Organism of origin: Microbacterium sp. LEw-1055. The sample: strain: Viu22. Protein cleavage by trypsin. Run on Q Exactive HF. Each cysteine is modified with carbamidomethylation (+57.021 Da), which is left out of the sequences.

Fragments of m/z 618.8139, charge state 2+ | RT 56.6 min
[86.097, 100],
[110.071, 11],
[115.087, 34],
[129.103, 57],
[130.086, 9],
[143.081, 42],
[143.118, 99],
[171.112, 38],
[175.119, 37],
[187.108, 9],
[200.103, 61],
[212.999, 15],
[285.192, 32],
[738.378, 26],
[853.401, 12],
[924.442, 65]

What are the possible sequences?
AAGIADSFTVER
Confidence: 99%

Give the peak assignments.
86.097 [Imm-L/I] | 115.087 [a2] | 143.081 [b2] | 143.118 [internal-GI-CO] | 171.112 [internal-GI] | 175.119 [y1] | 200.103 [b3] | 738.378 [y6] | 853.401 [y7] | 924.442 [y8]

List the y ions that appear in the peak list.
y1, y6, y7 and y8.

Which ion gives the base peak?
m/z: 86.097 | Ion: Imm-L/I | Description: the immonium ion of leucine or isoleucine